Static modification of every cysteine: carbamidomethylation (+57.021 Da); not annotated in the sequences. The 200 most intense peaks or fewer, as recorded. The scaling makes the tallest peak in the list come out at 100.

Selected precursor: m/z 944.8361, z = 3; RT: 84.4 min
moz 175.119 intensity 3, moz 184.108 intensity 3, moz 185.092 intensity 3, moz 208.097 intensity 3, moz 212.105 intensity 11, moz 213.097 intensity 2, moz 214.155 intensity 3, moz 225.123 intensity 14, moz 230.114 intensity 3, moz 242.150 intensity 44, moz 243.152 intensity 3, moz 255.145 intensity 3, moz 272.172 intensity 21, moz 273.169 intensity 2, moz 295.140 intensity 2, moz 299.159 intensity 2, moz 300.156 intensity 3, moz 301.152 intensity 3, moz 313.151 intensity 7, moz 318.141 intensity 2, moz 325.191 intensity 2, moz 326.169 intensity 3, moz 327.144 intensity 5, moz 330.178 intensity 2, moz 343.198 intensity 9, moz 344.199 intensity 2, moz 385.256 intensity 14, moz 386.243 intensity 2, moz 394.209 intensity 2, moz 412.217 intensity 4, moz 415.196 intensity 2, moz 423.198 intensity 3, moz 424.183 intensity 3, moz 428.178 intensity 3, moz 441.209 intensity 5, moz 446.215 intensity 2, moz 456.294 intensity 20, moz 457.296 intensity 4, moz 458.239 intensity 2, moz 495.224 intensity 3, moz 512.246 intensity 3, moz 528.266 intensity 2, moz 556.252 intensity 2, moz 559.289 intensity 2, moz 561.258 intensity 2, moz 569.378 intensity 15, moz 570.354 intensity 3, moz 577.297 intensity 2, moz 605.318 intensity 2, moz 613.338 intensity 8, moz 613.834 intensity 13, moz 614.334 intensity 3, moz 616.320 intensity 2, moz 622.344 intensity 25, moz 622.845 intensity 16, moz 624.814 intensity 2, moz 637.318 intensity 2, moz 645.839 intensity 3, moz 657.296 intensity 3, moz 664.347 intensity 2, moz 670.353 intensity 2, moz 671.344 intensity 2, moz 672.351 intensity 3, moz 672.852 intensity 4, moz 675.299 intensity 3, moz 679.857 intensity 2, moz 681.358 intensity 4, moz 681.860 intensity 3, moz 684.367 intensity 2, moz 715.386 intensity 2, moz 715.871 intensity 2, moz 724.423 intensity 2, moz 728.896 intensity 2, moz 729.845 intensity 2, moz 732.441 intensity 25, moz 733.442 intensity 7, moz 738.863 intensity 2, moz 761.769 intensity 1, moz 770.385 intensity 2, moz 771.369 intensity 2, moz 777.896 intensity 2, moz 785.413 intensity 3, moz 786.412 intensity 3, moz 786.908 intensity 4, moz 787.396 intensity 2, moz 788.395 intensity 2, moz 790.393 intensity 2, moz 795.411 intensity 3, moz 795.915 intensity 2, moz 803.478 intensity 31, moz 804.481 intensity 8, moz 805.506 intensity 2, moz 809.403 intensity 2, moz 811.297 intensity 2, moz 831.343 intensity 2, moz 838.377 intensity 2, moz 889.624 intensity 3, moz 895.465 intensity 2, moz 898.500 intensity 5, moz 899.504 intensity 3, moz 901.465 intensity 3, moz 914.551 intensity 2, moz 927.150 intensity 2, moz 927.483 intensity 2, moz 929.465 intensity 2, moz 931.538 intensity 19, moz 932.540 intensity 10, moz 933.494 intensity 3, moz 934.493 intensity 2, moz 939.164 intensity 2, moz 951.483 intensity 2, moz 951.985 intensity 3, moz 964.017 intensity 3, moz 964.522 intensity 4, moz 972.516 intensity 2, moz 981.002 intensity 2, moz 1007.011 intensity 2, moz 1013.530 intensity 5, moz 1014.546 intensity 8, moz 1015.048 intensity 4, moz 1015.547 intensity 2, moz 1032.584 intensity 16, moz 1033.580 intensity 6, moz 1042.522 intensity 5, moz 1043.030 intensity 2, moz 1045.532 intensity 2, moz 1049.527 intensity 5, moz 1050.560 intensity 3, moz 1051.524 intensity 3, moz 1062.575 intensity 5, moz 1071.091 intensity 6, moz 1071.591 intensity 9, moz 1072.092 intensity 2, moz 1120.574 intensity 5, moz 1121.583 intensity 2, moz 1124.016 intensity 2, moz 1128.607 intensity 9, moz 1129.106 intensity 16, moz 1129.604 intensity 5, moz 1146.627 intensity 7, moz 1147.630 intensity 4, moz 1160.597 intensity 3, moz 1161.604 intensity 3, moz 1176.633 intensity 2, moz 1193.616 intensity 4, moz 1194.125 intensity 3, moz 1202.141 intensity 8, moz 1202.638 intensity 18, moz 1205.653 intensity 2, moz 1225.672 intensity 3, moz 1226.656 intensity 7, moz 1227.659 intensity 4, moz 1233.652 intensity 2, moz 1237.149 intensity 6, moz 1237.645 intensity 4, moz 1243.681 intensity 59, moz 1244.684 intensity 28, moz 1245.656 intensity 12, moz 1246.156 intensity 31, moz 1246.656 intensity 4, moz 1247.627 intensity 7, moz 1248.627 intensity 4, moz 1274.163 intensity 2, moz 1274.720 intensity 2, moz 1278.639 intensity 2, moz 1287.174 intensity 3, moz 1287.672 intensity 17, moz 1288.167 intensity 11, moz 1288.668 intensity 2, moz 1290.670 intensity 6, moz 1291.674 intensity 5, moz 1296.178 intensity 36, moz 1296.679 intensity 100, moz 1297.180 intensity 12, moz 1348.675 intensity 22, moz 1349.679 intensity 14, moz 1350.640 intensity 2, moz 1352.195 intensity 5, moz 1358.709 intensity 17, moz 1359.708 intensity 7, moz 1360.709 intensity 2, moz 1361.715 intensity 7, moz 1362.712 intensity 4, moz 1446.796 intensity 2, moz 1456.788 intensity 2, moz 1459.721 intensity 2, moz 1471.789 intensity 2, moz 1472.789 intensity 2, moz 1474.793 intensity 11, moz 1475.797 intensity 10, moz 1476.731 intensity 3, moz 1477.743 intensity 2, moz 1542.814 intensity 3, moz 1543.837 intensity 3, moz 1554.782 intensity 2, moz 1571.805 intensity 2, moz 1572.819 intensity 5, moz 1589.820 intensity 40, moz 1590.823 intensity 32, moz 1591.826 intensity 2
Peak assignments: y1 +R 175.12, y2 +P 272.17, y3 +L 385.26, y4 +A 456.29, y5 +L 569.38, y6 +Y 732.44, y7 +A 803.48, y8 +Q 931.54, y9 +T 1032.58, y10 +N 1146.63, y11 +P 1243.68, y11(2+) 622.34, y12 +D 1358.71, y12(2+) 679.86, y13 +L 1471.79, y17(2+) 964.02, y18(2+) +T 1014.55, y19(2+) +L 1071.09, y20(2+) +D 1128.61, y21(2+) +F 1202.14, y22(2+) +S 1245.66, y23(2+) +T 1296.18, b2 +LQ 242.15, b3 +T 343.20, b5 +SF 577.30, b11 1290.67, b11(2+) 645.84, b12 +A 1361.72, b12(2+) 681.36, b13 +L 1474.79, b14 +D 1589.82, b14(2+) 795.41, b17(2+) +PNT 951.48, y2-17 255.15, y11-18 1225.67, y11-17 1226.66, y11-18(2+) 613.34, y11-17(2+) 613.83, y12-17(2+) 671.34, y21-17(2+) 1193.62, y22-17(2+) 1237.15, y23-18(2+) 1287.17, y23-17(2+) 1287.67, b2-17 225.12, b3-18 325.19, b3-17 326.17, b4-18 412.22, b5-18 559.29, b6-17 675.30, b7-18 787.40, b9-17 1045.53, b12-18(2+) 672.35, b13-18 1456.79, b13-18(2+) 728.90, b14-18 1571.81, b19-17(2+) 1042.52, a2 214.16, a13 1446.80, prec-17(3+) 939.16, internal PN-28 184.11, internal PN 212.11, internal QT 230.11, internal PNT-18 295.14, internal LDA 300.16, internal TQA 301.15, internal PNT 313.15, internal NTQA 415.20, internal DPNT 428.18, internal PNTQ 441.21, internal PNTQA 512.25, b2 M+1 243.15, b3 M+1 344.20, y4 M+1 457.30, y11-17(2+) M+1 614.33, y11(2+) M+1 622.85, b12-18(2+) M+1 672.85, b12(2+) M+1 681.86, y6 M+1 733.44, b7-18 M+1 788.40, b14(2+) M+1 795.92, y7 M+1 804.48, y8 M+1 932.54, b17(2+) M+1 951.99, y17(2+) M+1 964.52, y18(2+) M+1 1015.05, y18(2+) M+2 1015.55, y9 M+1 1033.58, b19-17(2+) M+1 1043.03, y19(2+) M+1 1071.59, y19(2+) M+2 1072.09, y20(2+) M+1 1129.11, y20(2+) M+2 1129.60, y10 M+1 1147.63, y21-17(2+) M+1 1194.13, y21(2+) M+1 1202.64, y11-17 M+1 1227.66, y22-17(2+) M+1 1237.65, y11 M+1 1244.68, y22(2+) M+1 1246.16, y22(2+) M+2 1246.66, y23-17(2+) M+1 1288.17, y23-17(2+) M+2 1288.67, b11 M+1 1291.67, y23(2+) M+1 1296.68, y23(2+) M+2 1297.18, y12 M+1 1359.71, y12 M+2 1360.71, b12 M+1 1362.71, y13 M+1 1472.79, b13 M+1 1475.80, b14-18 M+1 1572.82, b14 M+1 1590.82, b14 M+2 1591.83
Putative peptide: LQTSFDLTRLDALDPNTQAYLALPR
P(correct): 99%
Theoretical neutral mass: 2831.4818 Da; Precursor error: +1.7 ppm; Protein's organism: Toxoplasma gondii; Precursor neutral mass: 2831.486 Da

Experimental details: Organism(s): Toxoplasma gondii ME49. Proximity-labelling proteomics in Toxoplasma gondii to map protein neighbourhoods of the inner conoid. CF5-TurboID samples were compared with cytosolic TurboID controls, and N- and C-terminal ICAT TurboID fusions were compared with matching controls, with two to three biological replicates each. Sample conditions: extract: streptavidin enrichment of biotinylated proteins, in-gel tryptic digest. The proteins underwent trypsin digestion.